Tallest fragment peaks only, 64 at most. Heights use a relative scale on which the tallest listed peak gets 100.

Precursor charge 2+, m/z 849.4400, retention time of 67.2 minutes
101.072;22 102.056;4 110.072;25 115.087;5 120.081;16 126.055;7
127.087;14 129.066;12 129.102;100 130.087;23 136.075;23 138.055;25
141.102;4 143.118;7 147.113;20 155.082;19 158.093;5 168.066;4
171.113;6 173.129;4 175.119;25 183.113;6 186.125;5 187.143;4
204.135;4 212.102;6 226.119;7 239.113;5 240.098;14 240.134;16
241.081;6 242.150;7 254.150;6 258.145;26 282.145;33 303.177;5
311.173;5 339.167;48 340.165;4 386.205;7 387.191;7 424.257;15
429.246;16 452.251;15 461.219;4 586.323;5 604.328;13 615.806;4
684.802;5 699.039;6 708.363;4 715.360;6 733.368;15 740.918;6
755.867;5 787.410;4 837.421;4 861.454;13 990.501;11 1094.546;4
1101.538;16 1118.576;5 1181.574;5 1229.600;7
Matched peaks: y1-H2O (129.102) | b4 (339.167) | b3 (282.145) | y2-H2O (258.145) | y1-NH3 (130.087) | Q immonium (101.072) | y1 (147.113) | y9-NH3 (1101.538) | b5 (452.251) | y6 (733.368) | a5 (424.257) | y7 (861.454) | y5 (604.328) | y8 (990.501) | y10-NH3 (1229.600) | int AGL (242.150) | y3-H2O (386.205) | y3-NH3 (387.191) | y6-H2O (715.360) | a2 (183.113) | a3 (254.150) | a4 (311.173) | b11 (1181.574) | y5-H2O (586.323) | y9 (1118.576) | b8 (837.421) | b7 (708.363) | b10 (1094.546) | E immonium (102.056)
Putative peptide: (pyro)-QVAGLQQEKESLQEK
Chance of being right: 99%
Molecular formula: C72H120N20O27 | Monoisotopic mass: 1696.8632 Da | Species: Homo sapiens | Measured neutral mass: 1696.865 Da | Stretches of unproven order: Q1-A3, L12-E14

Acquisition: The material is from Homo sapiens. Recorded for this sample: material: primary fibroblasts; treatment: untreated control; extract: cytoplasmic fraction; method: LC-MS/MS data-dependent, Q Exactive, label-free. Enzyme: trypsin. For these spectra the fragmentation method was HCD.